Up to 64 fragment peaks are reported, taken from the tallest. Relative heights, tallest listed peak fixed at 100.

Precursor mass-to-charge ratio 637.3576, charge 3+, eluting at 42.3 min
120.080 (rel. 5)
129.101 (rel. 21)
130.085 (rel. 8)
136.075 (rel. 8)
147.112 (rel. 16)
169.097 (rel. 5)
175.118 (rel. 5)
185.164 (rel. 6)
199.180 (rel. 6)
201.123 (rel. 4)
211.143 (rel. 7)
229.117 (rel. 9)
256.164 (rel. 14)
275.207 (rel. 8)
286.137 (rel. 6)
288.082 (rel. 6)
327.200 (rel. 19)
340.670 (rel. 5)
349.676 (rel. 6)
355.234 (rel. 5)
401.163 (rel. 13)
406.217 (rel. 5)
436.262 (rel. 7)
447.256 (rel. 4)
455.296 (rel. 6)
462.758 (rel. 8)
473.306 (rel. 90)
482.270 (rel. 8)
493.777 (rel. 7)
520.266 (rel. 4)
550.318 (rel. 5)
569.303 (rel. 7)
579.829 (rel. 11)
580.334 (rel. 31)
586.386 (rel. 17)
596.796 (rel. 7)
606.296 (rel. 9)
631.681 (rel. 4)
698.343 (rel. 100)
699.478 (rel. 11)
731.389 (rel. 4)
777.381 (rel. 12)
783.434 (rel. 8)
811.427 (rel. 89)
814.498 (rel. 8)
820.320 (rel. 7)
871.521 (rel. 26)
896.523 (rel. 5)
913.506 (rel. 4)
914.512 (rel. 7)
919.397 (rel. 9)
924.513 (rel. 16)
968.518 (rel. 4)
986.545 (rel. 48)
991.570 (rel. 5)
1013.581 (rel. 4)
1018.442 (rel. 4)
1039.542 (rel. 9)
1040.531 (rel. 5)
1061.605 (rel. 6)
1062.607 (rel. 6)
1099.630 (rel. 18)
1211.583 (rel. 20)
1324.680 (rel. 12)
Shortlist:
1) RPLDSEILDGDLIPTKK - very high
Elemental formula: C84H144N22O28
Precursor error: -0.6 ppm
Bond coverage: 12 of 16
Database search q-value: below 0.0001
Precursor neutral mass: 1909.051 Da
Annotation: 147.112 y1 +K | 275.207 y2 +K | 473.306 y4 +PT | 586.386 y5 +I | 699.478 y6 +L | 814.498 y7 +D | 871.521 y8 +G | 436.262 y8^2 | 986.545 y9 +D | 493.777 y9^2 | 1099.630 y10 +L | 550.318 y10^2 | 482.270 b4 | 569.303 b5 +S | 698.343 b6 +E | 349.676 b6^2 | 811.427 b7 +I | 406.217 b7^2 | 924.513 b8 +L | 462.758 b8^2 | 1039.542 b9 +D | 1211.583 b11 +GD | 606.296 b11^2 | 129.101 y1-18 | 130.085 y1-17 | 455.296 y4-18 | 175.118 b3-18^2 | 340.670 b6-18^2 | 783.434 a7 | 631.681 p-17^3 | 201.123 internal LD-28 | 211.143 internal PL | 229.117 internal LD | 286.137 internal LDG | 288.082 internal DGD | 327.200 internal PTK | 401.163 internal LDGD

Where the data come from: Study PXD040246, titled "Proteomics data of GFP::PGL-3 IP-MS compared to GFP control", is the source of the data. Taxon: Caenorhabditis elegans. The sample: material: embryos; treatment: heat stress (26 °C); extract: GFP-Trap immunoprecipitation. Peptides were generated by digestion with trypsin. Spectra from Orbitrap Exploris 480, fragmentation method HCD.